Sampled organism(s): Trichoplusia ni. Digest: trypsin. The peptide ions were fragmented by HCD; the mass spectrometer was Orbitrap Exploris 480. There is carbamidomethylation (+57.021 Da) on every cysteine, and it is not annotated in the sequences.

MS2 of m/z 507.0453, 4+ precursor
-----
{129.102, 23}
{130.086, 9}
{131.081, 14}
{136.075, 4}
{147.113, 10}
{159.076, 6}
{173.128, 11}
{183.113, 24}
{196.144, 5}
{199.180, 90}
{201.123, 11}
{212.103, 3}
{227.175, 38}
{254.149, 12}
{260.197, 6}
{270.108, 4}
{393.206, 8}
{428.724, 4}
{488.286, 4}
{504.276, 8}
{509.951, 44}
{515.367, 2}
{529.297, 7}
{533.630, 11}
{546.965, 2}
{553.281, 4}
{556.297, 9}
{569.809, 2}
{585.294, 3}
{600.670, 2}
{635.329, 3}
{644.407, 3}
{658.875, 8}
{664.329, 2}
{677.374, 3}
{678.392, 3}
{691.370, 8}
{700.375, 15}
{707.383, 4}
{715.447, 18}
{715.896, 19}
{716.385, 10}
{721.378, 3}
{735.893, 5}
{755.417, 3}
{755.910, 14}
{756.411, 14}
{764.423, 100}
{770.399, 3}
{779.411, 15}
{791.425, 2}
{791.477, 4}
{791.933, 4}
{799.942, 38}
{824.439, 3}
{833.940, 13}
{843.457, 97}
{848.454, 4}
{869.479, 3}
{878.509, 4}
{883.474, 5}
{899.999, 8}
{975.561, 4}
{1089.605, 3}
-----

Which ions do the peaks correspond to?
147.11 is y1 +K, 260.20 is y2 +I, 515.37 is y4 +RV, 644.41 is y5 +E, 715.45 is y6 +A, 878.51 is y7 +Y, 975.56 is y8 +P, 488.29 is y8++, 1089.61 is y9 +N, 658.88 is y11++ +AR, 715.90 is y12++ +N, 764.42 is y13++ +P, 509.95 is y13+++, 799.94 is y14++ +A, 533.63 is y14+++, 843.46 is y15++ +S, 900.00 is y16++ +L, 227.18 is b2 +IL, 755.91 is b14++, 129.10 is y1-H2O, 130.09 is y1-NH3, 707.38 is y12-NH3++, 755.42 is y13-H2O++, 791.43 is y14-NH3++, 199.18 is a2, 131.08 is int. SA-CO, 159.08 is int. SA, 173.13 is int. LS-CO, 183.11 is int. LS-H2O, 201.12 is int. LS, 212.10 is int. PN, 553.28 is int. PNARN, 136.08 is Y immonium, 756.41 is b14++ 13C, 791.93 is y14-NH3++ 13C

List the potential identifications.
{"ILLSAPNARNPYAERVIK": "99%"}

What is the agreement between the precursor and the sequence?
Theory gives m/z 507.0455; the error is then -0.5 ppm.

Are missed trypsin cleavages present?
The missed-cleavage count is 2, with no cut after R9 and R15.

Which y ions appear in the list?
y1, y2, y4, y5, y6, y7, y8, y9, y11, y12, y13, y14, y15 and y16.

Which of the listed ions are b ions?
b2 and b14.